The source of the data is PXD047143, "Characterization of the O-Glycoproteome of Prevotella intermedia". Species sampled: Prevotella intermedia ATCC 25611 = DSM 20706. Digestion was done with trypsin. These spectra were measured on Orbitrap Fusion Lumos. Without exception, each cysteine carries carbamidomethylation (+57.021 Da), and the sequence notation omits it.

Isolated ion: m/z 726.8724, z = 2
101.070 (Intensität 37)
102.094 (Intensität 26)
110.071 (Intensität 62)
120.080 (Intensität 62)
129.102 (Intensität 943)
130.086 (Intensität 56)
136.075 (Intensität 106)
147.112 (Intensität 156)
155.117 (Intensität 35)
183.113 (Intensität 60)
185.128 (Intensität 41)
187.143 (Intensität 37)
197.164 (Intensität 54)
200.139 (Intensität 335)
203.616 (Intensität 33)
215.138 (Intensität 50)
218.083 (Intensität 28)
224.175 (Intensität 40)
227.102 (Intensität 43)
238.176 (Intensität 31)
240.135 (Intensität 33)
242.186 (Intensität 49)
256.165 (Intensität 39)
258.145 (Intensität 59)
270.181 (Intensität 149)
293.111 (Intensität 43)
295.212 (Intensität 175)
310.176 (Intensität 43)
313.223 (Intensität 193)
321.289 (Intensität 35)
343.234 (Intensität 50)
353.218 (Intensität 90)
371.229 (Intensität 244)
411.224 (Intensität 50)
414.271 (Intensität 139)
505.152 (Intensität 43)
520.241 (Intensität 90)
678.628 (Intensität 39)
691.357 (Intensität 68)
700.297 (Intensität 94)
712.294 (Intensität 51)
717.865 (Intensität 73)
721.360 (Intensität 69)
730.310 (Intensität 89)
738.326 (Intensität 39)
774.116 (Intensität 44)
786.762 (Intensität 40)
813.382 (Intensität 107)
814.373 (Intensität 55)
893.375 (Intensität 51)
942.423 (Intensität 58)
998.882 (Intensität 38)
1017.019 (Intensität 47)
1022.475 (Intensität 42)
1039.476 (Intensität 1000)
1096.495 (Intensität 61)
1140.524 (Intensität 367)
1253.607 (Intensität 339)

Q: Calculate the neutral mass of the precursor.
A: Taking the proton mass 1.00728 off the m/z and then multiplying by 2 gives 1451.730 Da.

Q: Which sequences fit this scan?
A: AKLTPELCETYK - 0.99

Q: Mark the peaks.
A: y1-H2O 129.10, y1-NH3 130.09, imm(Y) 136.08, y1 147.11, b2-NH3 183.11, int. LT-CO 187.14, b2 200.14, int. LT 215.14, int. PE 227.10, int. KL 242.19, b3-H2O 295.21, y2 310.18, b3 313.22, int. KLT 343.23, y3 411.22, b4 414.27, y8^2 520.24, y11^2 691.36, y5 700.30, precursor-H2O^2 717.87, int. PELCET 730.31, y6 813.38, y7 942.42, y8 1039.48, y9 1140.52, y10 1253.61

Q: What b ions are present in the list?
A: b2, b3 and b4.

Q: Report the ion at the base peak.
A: The signal at m/z 1039.476 corresponds to y8, namely the last 8 residues (PELCETYK), charge 1+.